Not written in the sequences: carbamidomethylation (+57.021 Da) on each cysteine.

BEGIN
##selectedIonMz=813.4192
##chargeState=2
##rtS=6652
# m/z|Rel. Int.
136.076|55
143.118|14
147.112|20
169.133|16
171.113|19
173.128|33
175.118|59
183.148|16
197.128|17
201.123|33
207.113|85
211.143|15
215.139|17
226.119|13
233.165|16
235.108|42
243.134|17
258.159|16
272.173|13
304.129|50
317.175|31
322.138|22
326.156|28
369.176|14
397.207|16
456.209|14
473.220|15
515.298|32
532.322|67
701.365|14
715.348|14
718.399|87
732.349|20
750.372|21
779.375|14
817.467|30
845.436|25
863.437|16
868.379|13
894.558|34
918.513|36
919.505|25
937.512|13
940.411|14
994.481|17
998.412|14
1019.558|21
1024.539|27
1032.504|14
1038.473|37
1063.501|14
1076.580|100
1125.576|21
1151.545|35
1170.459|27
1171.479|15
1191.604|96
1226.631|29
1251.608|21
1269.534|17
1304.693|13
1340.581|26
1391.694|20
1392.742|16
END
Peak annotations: 173.13 -> SI-CO internal; 175.12 -> y1; 183.15 -> PI-CO internal; 201.12 -> SI internal; 207.11 -> a2; 211.14 -> PI internal; 235.11 -> b2; 304.13 -> b3-H2O; 322.14 -> b3; 515.30 -> y4-NH3; 532.32 -> y4; 701.37 -> y5-NH3; 718.40 -> y5; 817.47 -> y6; 918.51 -> y7; 1019.56 -> y8; 1076.58 -> y9; 1191.60 -> y10; 1304.69 -> y11
What it could be:
  SFSIDGTTVWPIFR | 0.99
Molecular formula: C77H112N18O21; Calculated mass: 1624.8249 Da; Matched intensity: 48%; Bond coverage: 10 of 13; Measured neutral mass: 1624.824 Da; Residues the ladder does not order: S1-F2, P11-F13

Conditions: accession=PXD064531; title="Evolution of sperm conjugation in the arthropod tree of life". Experimental condition: organism: Cuerna striata; material: spermatostyles (pooled from several males); extract: SDS-PAGE gel slice, in-gel tryptic digest; fraction: gel slice 2. The peptides come from proteins digested with trypsin. Spectra were acquired on Orbitrap Fusion Lumos.